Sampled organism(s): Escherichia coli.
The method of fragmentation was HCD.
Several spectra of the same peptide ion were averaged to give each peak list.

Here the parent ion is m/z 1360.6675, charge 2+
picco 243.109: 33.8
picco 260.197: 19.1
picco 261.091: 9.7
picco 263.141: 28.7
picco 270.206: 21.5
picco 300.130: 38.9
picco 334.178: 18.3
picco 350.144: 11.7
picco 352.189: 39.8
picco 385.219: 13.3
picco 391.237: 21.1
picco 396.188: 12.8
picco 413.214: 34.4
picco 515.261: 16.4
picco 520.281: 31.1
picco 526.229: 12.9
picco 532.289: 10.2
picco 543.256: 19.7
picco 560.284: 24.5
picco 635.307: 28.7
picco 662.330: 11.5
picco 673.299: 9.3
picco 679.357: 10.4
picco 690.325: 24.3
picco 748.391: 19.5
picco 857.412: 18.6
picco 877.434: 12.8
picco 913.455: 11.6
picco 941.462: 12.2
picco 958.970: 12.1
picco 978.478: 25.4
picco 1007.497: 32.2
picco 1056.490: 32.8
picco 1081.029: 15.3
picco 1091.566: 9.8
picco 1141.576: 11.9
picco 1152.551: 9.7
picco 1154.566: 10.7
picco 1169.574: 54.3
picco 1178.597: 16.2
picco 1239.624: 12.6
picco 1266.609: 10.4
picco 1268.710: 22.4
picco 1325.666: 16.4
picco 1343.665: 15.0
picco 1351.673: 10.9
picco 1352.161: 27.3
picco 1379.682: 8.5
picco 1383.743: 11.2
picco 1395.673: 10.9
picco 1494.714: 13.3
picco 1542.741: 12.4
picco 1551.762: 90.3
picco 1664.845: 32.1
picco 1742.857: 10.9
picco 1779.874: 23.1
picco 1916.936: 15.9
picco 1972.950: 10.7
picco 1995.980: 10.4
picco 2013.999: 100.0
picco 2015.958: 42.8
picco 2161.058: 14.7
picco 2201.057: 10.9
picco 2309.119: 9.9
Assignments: 260.197 y2, 391.237 y3, 520.281 y4, 635.307 y5, 748.391 y6, 877.434 y7, 978.478 y8, 1091.566 y9, 1178.597 y10, 1325.666 y11, 1551.762 y13, 1664.845 y14, 1779.874 y15, 1916.936 y16, 958.970 y16^2, 2013.999 y17, 1007.497 y17^2, 2161.058 y18, 1081.029 y18^2, 1154.566 y19^2, 1239.624 y21^2, 243.109 b2, 300.130 b3, 413.214 b4, 560.284 b5, 941.462 b8, 1056.490 b9, 1169.574 b10, 1395.673 b12, 1542.741 b13, 1742.857 b15, 1972.950 b17, 2201.057 b19, 1995.980 y17-18, 396.188 b4-17, 543.256 b5-17, 690.325 b6-17, 1152.551 b10-17, 913.455 b16-18^2, 385.219 a4, 532.289 a5, 1141.576 a10, 1351.673 precursor-18^2, 1352.161 precursor-17^2, 261.091 int(EM), 350.144 int(PHD)
Proposed peptides:
1. NQGLFFPHDLPEFSLTEIDEMLK, probability 0.99
Molecular formula: C125H186N28O38S; Calculated monoisotopic mass: 2719.3204 Da; Source protein: Threonine synthase (thrC, P00934); Species: Escherichia coli